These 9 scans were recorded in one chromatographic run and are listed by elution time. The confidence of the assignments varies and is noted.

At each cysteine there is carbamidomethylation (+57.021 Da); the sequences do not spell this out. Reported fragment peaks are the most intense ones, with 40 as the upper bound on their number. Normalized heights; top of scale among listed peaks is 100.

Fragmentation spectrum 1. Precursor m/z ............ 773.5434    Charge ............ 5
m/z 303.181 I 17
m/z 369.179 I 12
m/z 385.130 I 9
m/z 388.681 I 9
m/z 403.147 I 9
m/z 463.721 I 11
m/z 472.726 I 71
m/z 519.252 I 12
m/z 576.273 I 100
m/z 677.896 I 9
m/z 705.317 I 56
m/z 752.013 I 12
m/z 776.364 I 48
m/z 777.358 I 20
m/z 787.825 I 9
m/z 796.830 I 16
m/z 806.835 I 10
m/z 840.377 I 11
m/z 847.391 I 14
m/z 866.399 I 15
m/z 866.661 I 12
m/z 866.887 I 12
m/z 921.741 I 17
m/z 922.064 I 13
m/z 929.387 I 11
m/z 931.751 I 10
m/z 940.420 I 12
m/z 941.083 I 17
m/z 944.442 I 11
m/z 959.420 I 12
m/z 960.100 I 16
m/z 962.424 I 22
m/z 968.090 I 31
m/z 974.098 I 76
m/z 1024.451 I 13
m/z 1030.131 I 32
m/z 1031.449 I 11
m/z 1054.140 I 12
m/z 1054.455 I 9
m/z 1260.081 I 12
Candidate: EDASPESGGEHRAEGTPPAEGSEQRAEGTPAAEGSEQR
Chance of being right: 90%
Share of listed intensity explained: 64%
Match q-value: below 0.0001
From protein: ParBC domain-containing protein (padC, Q1D3H3)
Labelled peaks: 303.181 = y2, 369.179 = internal PAAE, 388.681 = y7^2+, 403.147 = b4, 463.721 = y9-H2O^2+, 472.726 = y9^2+, 519.252 = y4, 576.273 = y5, 705.317 = y6, 752.013 = y22^3+, 776.364 = y7, 796.830 = b16-H2O^2+, 847.391 = y8, 940.420 = b28^3+, 944.442 = y9, 974.098 = b29^3+, 1030.131 = b31^3+, 1031.449 = b21^2+

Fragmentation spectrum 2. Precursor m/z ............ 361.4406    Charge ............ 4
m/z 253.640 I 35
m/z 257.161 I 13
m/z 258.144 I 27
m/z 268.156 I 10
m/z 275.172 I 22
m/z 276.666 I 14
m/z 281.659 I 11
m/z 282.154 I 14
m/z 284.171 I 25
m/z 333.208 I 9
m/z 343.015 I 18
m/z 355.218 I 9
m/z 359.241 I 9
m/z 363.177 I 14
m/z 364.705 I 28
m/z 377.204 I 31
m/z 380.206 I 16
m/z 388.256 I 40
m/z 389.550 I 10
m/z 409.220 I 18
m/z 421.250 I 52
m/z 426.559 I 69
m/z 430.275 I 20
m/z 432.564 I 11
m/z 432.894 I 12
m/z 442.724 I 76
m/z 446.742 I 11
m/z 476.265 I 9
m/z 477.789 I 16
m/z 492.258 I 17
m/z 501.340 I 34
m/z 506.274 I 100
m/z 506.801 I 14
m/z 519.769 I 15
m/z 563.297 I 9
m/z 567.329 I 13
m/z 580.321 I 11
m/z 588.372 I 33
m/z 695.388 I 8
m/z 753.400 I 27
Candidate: FEKEQFKPYAR
Chance of being right: 99%
Share of listed intensity explained: 23%
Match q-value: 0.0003
Labelled peaks: 253.640 = y4^2+, 389.550 = y9^3+, 409.220 = y3, 432.564 = y10^3+, 432.894 = y10^3+ M+1, 446.742 = y7-NH3^2+, 506.274 = y4, 519.769 = y8^2+
Apparently also in the isolation window: KHNLSLLQK (3+), giving 275.172 = y2, 380.206 = b3, 388.256 = y3, 501.340 = y4, 580.321 = b5, 588.372 = y5

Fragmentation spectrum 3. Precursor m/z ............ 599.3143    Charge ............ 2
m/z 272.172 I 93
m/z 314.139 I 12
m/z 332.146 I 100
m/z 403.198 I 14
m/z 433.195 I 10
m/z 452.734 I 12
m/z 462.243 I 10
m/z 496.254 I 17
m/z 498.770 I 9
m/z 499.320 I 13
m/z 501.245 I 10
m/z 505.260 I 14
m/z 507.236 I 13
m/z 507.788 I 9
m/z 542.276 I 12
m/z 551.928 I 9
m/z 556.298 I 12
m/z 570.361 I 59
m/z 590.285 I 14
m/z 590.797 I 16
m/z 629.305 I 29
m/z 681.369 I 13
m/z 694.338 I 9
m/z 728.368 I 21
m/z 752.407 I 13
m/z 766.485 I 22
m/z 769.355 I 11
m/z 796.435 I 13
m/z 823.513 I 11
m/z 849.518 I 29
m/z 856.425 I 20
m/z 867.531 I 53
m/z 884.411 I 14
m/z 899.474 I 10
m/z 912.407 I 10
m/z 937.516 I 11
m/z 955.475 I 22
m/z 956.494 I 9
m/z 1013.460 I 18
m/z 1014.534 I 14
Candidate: EIVQVQGGDPR
Chance of being right: 99%
Share of listed intensity explained: 23%
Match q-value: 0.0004
From protein: thymidine phosphorylase (pdp, Q1D0H5)
Labelled peaks: 272.172 = y2, 501.245 = y5, 590.797 = p-NH3^2+, 629.305 = y6, 728.368 = y7, 856.425 = y8

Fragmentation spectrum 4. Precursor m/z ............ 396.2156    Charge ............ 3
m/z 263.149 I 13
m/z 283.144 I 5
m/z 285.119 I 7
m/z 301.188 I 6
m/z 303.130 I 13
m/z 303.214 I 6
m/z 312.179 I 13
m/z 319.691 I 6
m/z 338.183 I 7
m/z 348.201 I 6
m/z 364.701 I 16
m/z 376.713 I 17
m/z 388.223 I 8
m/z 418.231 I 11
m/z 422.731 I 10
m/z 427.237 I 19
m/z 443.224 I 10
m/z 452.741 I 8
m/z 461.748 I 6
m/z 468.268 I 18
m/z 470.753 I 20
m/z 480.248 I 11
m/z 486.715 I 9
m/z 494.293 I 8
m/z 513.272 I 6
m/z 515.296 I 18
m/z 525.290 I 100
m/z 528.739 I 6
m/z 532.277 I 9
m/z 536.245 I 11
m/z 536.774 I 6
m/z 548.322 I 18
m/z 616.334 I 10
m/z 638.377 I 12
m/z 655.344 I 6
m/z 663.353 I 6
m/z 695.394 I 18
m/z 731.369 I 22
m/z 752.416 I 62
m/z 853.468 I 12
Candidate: VFSTGGIGGVHR
Chance of being right: 99%
Share of listed intensity explained: 60%
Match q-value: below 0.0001
From protein: Pseudouridine-5'-phosphate glycosidase (psuG, Q1D739)
Labelled peaks: 263.149 = y5^2+, 303.130 = internal STGG, 312.179 = y2, 319.691 = y6^2+, 348.201 = y7^2+, 376.713 = y8^2+, 418.231 = y9-H2O^2+, 427.237 = y9^2+, 461.748 = y10-H2O^2+, 468.268 = y4, 470.753 = y10^2+, 525.290 = y5, 638.377 = y6, 695.394 = y7, 752.416 = y8, 853.468 = y9

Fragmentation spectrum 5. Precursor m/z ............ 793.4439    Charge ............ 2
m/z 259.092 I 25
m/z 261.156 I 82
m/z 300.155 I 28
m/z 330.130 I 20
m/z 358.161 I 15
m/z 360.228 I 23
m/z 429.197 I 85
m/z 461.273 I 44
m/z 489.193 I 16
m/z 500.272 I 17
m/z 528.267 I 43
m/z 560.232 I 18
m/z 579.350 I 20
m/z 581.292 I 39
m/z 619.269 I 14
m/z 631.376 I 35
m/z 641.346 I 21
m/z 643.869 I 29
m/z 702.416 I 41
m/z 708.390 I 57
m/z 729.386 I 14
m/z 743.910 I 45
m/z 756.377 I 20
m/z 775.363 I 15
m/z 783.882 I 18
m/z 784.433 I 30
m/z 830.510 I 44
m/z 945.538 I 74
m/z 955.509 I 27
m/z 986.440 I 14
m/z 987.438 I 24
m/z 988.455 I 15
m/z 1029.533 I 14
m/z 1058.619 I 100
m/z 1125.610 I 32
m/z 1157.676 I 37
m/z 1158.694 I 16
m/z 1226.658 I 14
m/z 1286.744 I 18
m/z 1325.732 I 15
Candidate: VAEEVLDKAGITVNK
Chance of being right: 99%
Share of listed intensity explained: 80%
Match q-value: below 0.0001
From protein: Serine hydroxymethyltransferase (glyA, Q1D345)
Labelled peaks: 259.092 = internal EE, 261.156 = y2, 300.155 = b3, 330.130 = internal AEE, 358.161 = internal EEV, 360.228 = y3, 429.197 = b4, 461.273 = y4, 500.272 = a5, 528.267 = b5, 579.350 = y11^2+, 631.376 = y6, 641.346 = b6, 643.869 = y12^2+, 702.416 = y7, 708.390 = y13^2+, 743.910 = y14^2+, 756.377 = b7, 784.433 = p-H2O^2+, 830.510 = y8, 945.538 = y9, 955.509 = b9, 1058.619 = y10, 1125.610 = b11, 1226.658 = b12, 1286.744 = y12, 1325.732 = b13

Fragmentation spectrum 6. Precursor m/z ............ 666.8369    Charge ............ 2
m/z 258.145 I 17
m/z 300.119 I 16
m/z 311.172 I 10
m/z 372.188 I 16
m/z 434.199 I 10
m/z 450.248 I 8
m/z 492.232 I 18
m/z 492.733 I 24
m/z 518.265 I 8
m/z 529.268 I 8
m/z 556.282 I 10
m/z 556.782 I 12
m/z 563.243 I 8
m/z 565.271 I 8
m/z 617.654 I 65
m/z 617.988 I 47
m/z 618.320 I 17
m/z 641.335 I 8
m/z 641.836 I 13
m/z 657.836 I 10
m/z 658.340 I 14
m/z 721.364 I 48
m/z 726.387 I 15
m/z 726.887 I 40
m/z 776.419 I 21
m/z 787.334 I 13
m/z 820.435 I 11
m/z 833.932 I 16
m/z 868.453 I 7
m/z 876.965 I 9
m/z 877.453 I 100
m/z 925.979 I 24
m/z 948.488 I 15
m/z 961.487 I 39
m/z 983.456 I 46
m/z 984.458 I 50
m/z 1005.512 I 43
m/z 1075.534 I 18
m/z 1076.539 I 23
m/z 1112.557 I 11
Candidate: EKNPMACIELK
Chance of being right: 60%
Lower-ranked matches: something else (40%)
Labelled peaks: 258.145 = b2, 372.188 = b3, 529.268 = y9-H2O^2+, 657.836 = p-H2O^2+, 658.340 = p-H2O^2+ M+1, 961.487 = y8, 1075.534 = y9, 1076.539 = y9 M+1
Apparently also in the isolation window: FPSDVGLGIKPVSHEGSDR (3+), giving 434.199 = y4, 563.243 = y5, 787.334 = y7, 983.456 = y9

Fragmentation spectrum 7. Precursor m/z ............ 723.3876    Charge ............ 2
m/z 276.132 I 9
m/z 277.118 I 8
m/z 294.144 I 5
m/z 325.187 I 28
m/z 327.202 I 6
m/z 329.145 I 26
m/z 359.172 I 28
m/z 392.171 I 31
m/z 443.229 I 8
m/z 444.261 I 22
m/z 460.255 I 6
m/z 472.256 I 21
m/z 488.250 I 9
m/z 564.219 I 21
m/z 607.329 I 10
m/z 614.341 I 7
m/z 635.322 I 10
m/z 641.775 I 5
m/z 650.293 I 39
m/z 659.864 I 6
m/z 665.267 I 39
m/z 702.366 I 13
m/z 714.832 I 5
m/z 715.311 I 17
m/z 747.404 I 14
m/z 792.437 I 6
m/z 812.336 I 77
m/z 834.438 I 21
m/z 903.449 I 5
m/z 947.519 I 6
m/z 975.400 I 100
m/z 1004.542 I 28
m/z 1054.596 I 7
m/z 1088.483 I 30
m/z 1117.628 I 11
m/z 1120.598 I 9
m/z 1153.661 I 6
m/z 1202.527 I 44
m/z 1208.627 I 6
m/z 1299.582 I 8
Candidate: AEQLGISPNFLEK
Chance of being right: 90%
Share of listed intensity explained: 15%
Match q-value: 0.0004
Labelled peaks: 329.145 = b3, 614.341 = y11-H2O^2+, 747.404 = y6, 834.438 = y7, 947.519 = y8, 1004.542 = y9, 1117.628 = y10
Apparently also in the isolation window: FPNLYFTGDGCR (2+), giving 359.172 = b3, 392.171 = y3, 472.256 = b4, 564.219 = y5, 635.322 = b5, 665.267 = y6, 812.336 = y7, 975.400 = y8, 1088.483 = y9, 1202.527 = y10, 1299.582 = y11

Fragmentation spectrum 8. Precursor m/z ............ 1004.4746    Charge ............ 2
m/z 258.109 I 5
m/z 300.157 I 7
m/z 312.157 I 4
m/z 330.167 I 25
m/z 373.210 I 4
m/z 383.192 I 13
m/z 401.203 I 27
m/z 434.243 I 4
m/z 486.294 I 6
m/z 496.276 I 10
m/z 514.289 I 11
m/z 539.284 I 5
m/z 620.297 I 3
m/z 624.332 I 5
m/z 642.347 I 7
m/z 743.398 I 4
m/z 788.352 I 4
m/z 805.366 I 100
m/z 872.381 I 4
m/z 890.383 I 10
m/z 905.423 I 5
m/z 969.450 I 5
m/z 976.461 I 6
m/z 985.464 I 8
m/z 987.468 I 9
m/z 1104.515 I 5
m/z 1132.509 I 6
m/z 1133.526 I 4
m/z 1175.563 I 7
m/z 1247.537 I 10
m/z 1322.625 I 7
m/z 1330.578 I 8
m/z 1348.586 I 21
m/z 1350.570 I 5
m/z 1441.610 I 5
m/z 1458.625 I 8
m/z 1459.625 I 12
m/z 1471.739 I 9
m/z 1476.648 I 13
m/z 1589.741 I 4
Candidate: EQVESLFAQADGLAEGESK
Chance of being right: 90%
Share of listed intensity explained: 8%
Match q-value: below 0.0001
From protein: Uncharacterized protein (MXAN_1392, Q1DCH4)
Labelled peaks: 258.109 = b2, 905.423 = y9, 976.461 = y10, 1104.515 = y11, 1175.563 = y12, 1322.625 = y13

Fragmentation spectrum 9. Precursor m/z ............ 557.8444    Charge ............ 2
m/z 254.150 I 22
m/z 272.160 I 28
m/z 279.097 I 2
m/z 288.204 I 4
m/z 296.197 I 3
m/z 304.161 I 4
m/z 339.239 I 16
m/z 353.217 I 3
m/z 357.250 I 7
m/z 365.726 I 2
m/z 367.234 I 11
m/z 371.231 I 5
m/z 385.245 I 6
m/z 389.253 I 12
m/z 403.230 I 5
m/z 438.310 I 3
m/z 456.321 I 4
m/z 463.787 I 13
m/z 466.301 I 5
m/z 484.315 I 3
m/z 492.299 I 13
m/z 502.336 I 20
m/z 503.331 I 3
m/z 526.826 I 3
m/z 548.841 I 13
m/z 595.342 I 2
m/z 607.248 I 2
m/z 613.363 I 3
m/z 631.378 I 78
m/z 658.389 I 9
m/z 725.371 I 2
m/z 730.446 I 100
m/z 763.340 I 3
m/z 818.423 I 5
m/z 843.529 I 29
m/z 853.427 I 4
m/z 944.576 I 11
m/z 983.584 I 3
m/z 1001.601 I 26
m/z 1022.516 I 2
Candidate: LGTLVELTLR
Chance of being right: 99%
Share of listed intensity explained: 85%
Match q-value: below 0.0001
From protein: DnaJ domain protein (MXAN_6013, Q1CZM5)
Labelled peaks: 254.150 = b3-H2O, 272.160 = b3, 288.204 = y2, 357.250 = a4, 365.726 = y6^2+, 367.234 = b4-H2O, 371.231 = internal GTLV, 385.245 = b4, 389.253 = y3, 456.321 = a5, 463.787 = y8-H2O^2+, 466.301 = b5-H2O, 484.315 = b5, 492.299 = y9-H2O^2+, 502.336 = y4, 548.841 = p-H2O^2+, 595.342 = b6-H2O, 613.363 = b6, 631.378 = y5, 730.446 = y6, 843.529 = y7, 944.576 = y8, 983.584 = y9-H2O, 1001.601 = y9
Apparently also in the isolation window: GEYDLAGFCVGVVER (3+), giving 304.161 = y2, 403.230 = y3, 658.389 = y6, 818.423 = y7, 1022.516 = y9

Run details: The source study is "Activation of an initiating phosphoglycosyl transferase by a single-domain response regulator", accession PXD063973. The biological source of the sample is Myxococcus xanthus DK 1622. Recorded for this sample: strain: DK1622 background; material: cells. The protein sample was treated with trypsin for digestion. Which instrument and fragmentation? Orbitrap Exploris 480 and HCD.